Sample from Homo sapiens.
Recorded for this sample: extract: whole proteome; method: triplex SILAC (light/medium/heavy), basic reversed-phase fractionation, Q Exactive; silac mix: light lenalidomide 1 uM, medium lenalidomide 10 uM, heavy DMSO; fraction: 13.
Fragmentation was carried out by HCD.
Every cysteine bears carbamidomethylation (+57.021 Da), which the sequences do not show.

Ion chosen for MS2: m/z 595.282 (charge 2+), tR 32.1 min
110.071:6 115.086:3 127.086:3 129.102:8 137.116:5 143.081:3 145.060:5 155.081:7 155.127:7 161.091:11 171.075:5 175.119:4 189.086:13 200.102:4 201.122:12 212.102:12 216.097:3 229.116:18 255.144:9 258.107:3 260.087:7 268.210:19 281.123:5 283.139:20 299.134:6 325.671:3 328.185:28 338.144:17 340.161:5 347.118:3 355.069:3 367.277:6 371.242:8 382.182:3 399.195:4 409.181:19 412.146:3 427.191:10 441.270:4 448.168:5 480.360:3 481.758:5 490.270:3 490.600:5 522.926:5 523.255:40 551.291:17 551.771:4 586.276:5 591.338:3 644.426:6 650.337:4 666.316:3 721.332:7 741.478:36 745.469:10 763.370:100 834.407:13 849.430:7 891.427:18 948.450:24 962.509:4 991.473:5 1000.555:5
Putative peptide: SGPGGAPDSAFAR (99%)
Modified residues: none; Calculated monoisotopic mass: 1188.5523 Da; Intensity explained: 51%; Measured neutral mass: 1188.549 Da; Order not shown by the fragments: S9-A12
Ions assigned: 175.119 (y1) | 551.291 (y5) | 666.316 (y6) | 763.370 (y7) | 834.407 (y8) | 891.427 (y9) | 948.450 (y10) | 523.255 (y11²⁺) | 551.771 (y12²⁺) | 145.060 (b2) | 299.134 (b4) | 427.191 (b6) | 281.123 (b4-H2O) | 338.144 (b5-H2O) | 409.181 (b6-H2O) | 399.195 (a6) | 586.276 (prec-H2O²⁺) | 127.086 (internal-GP-CO) | 155.081 (internal-GP) | 212.102 (internal-GPG) | 283.139 (internal-PGGA)